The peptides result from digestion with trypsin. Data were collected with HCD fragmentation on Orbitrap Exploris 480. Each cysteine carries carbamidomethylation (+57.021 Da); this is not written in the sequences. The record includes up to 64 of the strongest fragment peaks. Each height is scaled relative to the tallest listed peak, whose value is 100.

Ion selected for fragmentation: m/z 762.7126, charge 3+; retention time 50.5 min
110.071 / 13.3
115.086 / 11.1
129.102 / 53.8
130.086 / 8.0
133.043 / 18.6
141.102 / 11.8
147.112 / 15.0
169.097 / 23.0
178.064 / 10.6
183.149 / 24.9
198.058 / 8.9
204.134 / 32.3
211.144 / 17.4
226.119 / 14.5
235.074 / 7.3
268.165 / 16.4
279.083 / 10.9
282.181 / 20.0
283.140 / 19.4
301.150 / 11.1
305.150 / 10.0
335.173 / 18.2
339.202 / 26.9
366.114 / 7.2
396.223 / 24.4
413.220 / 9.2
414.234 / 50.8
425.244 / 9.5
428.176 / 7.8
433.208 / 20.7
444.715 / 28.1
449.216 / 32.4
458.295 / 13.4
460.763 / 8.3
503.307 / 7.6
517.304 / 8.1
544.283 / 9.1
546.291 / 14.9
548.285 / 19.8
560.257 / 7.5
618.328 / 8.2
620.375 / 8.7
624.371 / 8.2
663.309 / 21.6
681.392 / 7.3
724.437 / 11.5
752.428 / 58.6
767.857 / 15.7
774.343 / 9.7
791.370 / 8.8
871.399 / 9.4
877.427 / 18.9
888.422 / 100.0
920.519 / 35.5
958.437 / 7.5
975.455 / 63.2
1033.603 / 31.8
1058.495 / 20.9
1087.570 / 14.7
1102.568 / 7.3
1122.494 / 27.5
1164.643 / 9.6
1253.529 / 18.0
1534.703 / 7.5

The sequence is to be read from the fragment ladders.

Precursor at m/z 762.7126 and 3+, hence neutral mass 2285.116 Da.

y ladder from the C-terminus, baseline water + proton = 19.018:
y1 147.112: +128.094 = K
y2 204.134: +57.022 = G
y3 335.173: +131.039 = M
y4 449.216: +114.043 = N
y5 548.285: +99.069 = V
y6 663.309: +115.024 = D
y7 791.370: +128.061 = Q
y8 888.422: +97.052 = P
y9 975.455: +87.033 = S
y10 1122.494: +147.039 = M(+15.99)
y11 1253.529: +131.035 = M
y? 1534.703: +281.174 = a gap, not read here
Beyond the last y ion, up to the whole peptide (MH+): 751.42 = a gap, not read here

With a proton (1.007) as the starting point, the b ladder from the N-terminus reads:
b? 301.150: +300.143 = a gap, not read here
b? 414.234: +113.084 = L/I
b? 624.371: +210.137 = a gap that fits L/I + P (order open)
b? 681.392: +57.021 = G
b? 752.428: +71.036 = A
b? 920.519: +168.091 = a gap that fits A + P (order open)
b? 1033.603: +113.084 = L/I
b? 1164.643: +131.040 = M

Result: <300.143>L<210.137>GA<168.091>LMM(ox)SPQDVNMGK, incomplete where a mass is shown. I and L are not distinguished.

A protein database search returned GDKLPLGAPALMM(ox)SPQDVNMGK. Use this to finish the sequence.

GDK weighs 300.143, for the gap of 300.143.
PL weighs 210.137, for the gap of 210.137.
PA weighs 168.090, for the gap of 168.091.
The whole peptide comes to 2285.122 Da, against 2285.116 measured.

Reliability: 99%
Ions assigned:
147.11,y(1)
204.13,y(2)
335.17,y(3)
449.22,y(4)
548.29,y(5)
663.31,y(6)
791.37,y(7)
888.42,y(8)
444.72,y(8)^2
975.46,y(9)
1122.49,y(10)
1253.53,y(11)
1534.70,y(14)
767.86,y(14)^2
301.15,b(3)
414.23,b(4)
624.37,b(6)
681.39,b(7)
752.43,b(8)
425.24,b(9)^2
920.52,b(10)
460.76,b(10)^2
1033.60,b(11)
517.30,b(11)^2
1164.64,b(12)
129.10,y(1)-H2O
130.09,y(1)-NH3
774.34,y(7)-NH3
871.40,y(8)-NH3
958.44,y(9)-NH3
1058.50,y(10)-CH4SO
283.14,b(3)-H2O
396.22,b(4)-H2O
724.44,a(8)
141.10,internal AP-CO
169.10,internal AP
183.15,internal LP-CO
211.14,internal LP
226.12,internal PQ
235.07,internal M(ox)S
268.17,internal PLG
279.08,internal MM(ox)
282.18,internal PAL
339.20,internal PLGA
366.11,internal MM(ox)S
413.22,internal PALM
428.18,internal SPQD
560.26,internal PALMM(ox)